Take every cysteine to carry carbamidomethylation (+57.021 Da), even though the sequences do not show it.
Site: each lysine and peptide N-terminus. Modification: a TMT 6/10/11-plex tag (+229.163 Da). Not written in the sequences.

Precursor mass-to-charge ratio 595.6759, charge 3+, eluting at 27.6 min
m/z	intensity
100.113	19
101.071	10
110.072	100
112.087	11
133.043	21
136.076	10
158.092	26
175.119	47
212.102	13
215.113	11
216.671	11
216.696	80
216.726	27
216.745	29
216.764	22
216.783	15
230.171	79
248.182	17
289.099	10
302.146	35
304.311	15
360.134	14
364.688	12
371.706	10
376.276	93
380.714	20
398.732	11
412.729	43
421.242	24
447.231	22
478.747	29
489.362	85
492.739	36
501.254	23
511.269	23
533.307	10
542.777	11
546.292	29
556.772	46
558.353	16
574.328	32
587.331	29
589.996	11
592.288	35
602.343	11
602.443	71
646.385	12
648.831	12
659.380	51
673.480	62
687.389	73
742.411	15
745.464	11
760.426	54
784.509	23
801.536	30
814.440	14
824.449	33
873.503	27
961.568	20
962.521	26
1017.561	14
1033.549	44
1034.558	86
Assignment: NITEHCQALIK [99%]
Mods: only the fixed ones
Formula: C72[13C]8H135N19[15N]2O22S
Calculated mass: 1784.0020 Da
Bonds covered: 8 of 10
Neutral mass: 1784.006 Da
Annotated peaks: 101.071 [imm. Q]; 110.072 [imm. H]; 133.043 [imm. C(cam)]; 230.171 [tag ion]; 289.099 [CQ internal]; 360.134 [CQA internal]; 376.276 [y1]; 412.729 [b5++]; 489.362 [y2]; 492.739 [b6++]; 556.772 [b7++]; 558.353 [b3]; 589.996 [parent-NH3+++]; 592.288 [b8++]; 602.443 [y3]; 648.831 [b9++]; 673.480 [y4]; 687.389 [b4]; 784.509 [y5-NH3]; 801.536 [y5]; 824.449 [b5]; 961.568 [y6]
Probably co-isolated: GCVITISGR (2+), giving 175.119 [y1]; 533.307 [y5]; 546.292 [b3]; 646.385 [y6]; 760.426 [b5]; 873.503 [b6]; 1017.561 [b8]

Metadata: The analysed material came from Rattus norvegicus. Conditions of this sample: material: adenohypophysis; multiplexed conditions: negative control and GnRH (gonadorelin) treated. Digestion enzyme: trypsin. Fragment spectra were generated by HCD and measured on Q Exactive HF.